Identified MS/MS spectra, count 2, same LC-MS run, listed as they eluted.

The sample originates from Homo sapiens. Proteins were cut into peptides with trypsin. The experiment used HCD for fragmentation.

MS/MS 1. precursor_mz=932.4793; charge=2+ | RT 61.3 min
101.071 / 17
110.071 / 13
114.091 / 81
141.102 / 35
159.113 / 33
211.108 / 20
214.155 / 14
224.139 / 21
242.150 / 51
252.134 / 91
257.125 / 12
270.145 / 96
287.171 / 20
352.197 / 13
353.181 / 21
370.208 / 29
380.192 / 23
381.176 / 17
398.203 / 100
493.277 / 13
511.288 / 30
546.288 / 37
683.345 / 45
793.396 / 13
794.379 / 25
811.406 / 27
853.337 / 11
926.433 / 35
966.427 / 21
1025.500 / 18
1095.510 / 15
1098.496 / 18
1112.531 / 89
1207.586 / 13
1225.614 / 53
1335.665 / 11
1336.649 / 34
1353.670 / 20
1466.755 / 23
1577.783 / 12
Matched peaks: y5+ 546.29 | y6+ 683.35 | y7+ 811.41 | y8+ 926.43 | y9+ 1025.50 | y10+ 1112.53 | y11+ 1225.61 | y12+ 1353.67 | y13+ 1466.76 | b2+ 270.15 | b3+ 398.20 | b4+ 511.29 | y7-H2O+ 793.40 | y7-NH3+ 794.38 | y10-NH3+ 1095.51 | y12-H2O+ 1335.67 | y12-NH3+ 1336.65 | y14-NH3+ 1577.78 | b2-H2O+ 252.13 | b3-H2O+ 380.19 | b3-NH3+ 381.18 | b4-H2O+ 493.28 | a1+ 114.09 | a2+ 242.15 | a3+ 370.21 | int. QQ 257.13 | imm Q 101.07 | imm H 110.07
Sequence: (ac)-VQQLQISVDQHGDNLK 99%

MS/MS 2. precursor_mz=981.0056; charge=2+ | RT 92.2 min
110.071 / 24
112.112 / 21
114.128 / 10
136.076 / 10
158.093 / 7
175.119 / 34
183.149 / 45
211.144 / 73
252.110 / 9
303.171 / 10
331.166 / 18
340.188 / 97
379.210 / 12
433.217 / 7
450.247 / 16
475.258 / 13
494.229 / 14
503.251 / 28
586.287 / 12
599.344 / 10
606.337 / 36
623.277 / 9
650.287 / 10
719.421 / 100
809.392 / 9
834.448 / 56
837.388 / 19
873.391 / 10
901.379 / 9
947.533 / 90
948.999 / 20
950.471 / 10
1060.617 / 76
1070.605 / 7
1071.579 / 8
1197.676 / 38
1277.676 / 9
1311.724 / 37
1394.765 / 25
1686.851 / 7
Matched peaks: y1+ 175.12 | y3+ 379.21 | y4+ 450.25 | y6+ 606.34 | y7+ 719.42 | y8+ 834.45 | y9+ 947.53 | y10+ 1060.62 | y11+ 1197.68 | y11++ 599.34 | y12+ 1311.72 | b5+ 650.29 | y1-NH3+ 158.09 | y4-NH3+ 433.22 | int. NH 252.11 | imm H 110.07 | imm Y 136.08
Sequence: (ac)-IAEYMNHLIDIGVAGFR 90%